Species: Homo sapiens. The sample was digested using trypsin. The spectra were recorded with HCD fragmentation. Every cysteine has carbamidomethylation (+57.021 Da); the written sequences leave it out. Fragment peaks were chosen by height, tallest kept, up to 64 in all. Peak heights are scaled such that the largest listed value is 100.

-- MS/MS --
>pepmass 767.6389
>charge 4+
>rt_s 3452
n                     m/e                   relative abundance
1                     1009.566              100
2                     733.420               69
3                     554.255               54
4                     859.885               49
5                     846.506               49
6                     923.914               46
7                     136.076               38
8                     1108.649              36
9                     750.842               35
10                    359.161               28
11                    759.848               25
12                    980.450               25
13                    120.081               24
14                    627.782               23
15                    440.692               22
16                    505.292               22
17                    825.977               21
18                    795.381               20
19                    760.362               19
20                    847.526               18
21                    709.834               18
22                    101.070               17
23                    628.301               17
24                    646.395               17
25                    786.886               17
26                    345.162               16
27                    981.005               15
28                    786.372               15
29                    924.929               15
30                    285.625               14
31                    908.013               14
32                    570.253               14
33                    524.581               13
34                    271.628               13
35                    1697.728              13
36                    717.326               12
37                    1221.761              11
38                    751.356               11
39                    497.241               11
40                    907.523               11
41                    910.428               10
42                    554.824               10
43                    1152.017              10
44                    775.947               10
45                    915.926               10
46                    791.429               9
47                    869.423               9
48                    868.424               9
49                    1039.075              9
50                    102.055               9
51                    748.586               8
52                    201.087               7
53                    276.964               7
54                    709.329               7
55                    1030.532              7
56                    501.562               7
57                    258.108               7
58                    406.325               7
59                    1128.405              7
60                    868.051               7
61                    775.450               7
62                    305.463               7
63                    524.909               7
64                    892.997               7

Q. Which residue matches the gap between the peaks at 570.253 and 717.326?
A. The two peaks differ by 147.073; this matches phenylalanine (F), residue mass 147.068.

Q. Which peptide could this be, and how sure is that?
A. RM[Oxidation]EHFYLNFYTAEQLVYLSTELRK - firm, 99%

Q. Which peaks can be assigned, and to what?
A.
646.395 y5
733.420 y6
846.506 y7
1009.566 y8
505.292 y8^2+
1108.649 y9
554.824 y9^2+
981.005 y16^2+
570.253 b4
285.625 b4^2+
717.326 b5
359.161 b5^2+
440.692 b6^2+
497.241 b7^2+
554.255 b8^2+
627.782 b9^2+
709.329 b10^2+
759.848 b11^2+
859.885 b13^2+
923.914 b14^2+
980.450 b15^2+
750.842 b11-18^2+
786.372 b12-18^2+
201.087 int AE
258.108 int EQ
101.070 immonium Q
102.055 immonium E
120.081 immonium F
136.076 immonium Y